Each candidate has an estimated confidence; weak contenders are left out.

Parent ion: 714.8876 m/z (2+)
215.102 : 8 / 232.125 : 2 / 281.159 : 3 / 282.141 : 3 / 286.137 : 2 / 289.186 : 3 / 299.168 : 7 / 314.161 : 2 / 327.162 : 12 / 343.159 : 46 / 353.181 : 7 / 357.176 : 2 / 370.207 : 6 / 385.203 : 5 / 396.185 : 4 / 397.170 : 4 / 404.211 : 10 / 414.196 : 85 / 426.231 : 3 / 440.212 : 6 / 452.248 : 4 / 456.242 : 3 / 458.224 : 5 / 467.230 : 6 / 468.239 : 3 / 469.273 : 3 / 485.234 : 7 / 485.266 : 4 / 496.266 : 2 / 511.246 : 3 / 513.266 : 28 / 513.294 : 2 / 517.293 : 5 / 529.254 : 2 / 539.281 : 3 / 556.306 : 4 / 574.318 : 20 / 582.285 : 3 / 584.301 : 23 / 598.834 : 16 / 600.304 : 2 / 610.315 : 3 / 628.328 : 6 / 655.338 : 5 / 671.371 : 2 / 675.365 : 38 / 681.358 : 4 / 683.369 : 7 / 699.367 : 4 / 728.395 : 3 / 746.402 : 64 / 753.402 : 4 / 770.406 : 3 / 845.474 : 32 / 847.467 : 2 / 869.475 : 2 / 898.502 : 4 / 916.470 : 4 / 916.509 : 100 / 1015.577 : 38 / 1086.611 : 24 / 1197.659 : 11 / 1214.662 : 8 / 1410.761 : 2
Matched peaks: y3 +AAK 289.186 | y4 +D 404.211 | y5 +L 517.293 | y6 +G 574.318 | y7 +T 675.365 | y8 +A 746.402 | y9 +V 845.474 | y10 +A 916.509 | y11 +V 1015.577 | y12 +A 1086.611 | y13 +Q 1214.662 | b2 +DV 215.102 | b3 +Q 343.159 | b4 +A 414.196 | b5 +V 513.266 | b6 +A 584.301 | b7 +V 683.369 | y6-H2O 556.306 | y8-H2O 728.395 | y10-H2O 898.502 | y13-H2O²⁺ 598.834 | b4-H2O 396.185 | b4-NH3 397.170 | a5 485.266 | GLD internal 286.137 | VQA internal 299.168 | GLDA internal 357.176 | QAVA internal 370.207
Leading candidate: DVQAVAVATGLDAAK - 99%
Mods: none
Molecular formula: C61H105N17O22
Theoretical neutral mass: 1427.7620 Da
Precursor mass error: -1.0 ppm
Explained intensity: 80%
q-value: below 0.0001
Source protein: Pyruvate, phosphate dikinase (CCNA_01538, A0A0H3C7L8)
Protein positions: 653-667
Neutral mass: 1427.761 Da
Peptide ends: one end was not made by the enzyme
Residues whose order the peaks leave open: D1-V2, A13-K15

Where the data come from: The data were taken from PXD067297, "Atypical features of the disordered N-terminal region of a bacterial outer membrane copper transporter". Source species: Caulobacter vibrioides NA1000. Experimental condition: strain: NA1000; medium: PYE. Protease: trypsin. Mass spectrometer: timsTOF Pro.